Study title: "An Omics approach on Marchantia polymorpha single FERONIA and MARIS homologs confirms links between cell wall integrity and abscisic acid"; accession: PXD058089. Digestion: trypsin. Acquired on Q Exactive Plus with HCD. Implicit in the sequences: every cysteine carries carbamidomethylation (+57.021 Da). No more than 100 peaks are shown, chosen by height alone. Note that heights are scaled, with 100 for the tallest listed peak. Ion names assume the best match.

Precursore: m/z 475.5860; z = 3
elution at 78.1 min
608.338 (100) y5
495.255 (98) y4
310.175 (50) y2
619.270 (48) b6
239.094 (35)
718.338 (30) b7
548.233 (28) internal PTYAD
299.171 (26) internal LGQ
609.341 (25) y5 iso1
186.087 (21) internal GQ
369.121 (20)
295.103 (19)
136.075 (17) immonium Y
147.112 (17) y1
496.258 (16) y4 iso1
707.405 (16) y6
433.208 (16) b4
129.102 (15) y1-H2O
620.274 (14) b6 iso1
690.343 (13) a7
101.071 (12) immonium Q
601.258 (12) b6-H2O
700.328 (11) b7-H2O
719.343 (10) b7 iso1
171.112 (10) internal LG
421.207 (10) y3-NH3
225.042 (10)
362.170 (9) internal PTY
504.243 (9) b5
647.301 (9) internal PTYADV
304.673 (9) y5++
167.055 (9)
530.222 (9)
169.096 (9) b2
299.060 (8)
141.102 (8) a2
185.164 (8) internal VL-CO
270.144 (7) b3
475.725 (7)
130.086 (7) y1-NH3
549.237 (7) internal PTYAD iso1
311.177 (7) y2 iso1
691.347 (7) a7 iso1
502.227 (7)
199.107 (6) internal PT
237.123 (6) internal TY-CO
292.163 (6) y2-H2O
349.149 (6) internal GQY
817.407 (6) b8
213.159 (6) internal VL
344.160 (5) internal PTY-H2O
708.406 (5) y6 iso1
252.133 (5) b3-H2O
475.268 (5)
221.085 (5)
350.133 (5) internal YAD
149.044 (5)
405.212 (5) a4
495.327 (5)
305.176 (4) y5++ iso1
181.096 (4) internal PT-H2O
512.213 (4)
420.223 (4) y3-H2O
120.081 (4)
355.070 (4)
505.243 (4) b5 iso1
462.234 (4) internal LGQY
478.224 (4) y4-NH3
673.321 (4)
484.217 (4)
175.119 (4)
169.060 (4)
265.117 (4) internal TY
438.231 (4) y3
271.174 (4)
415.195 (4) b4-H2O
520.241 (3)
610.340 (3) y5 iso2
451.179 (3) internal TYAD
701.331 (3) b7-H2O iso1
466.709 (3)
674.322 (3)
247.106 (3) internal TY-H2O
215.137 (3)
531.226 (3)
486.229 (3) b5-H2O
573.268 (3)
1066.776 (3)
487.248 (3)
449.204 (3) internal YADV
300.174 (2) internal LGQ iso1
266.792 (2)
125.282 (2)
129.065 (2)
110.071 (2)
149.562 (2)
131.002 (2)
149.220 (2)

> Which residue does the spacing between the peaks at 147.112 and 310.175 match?
The match is tyrosine (Y): gap 163.063, residue mass 163.063.

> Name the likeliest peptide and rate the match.
APTYADVVLGQYK
P(correct): 0.99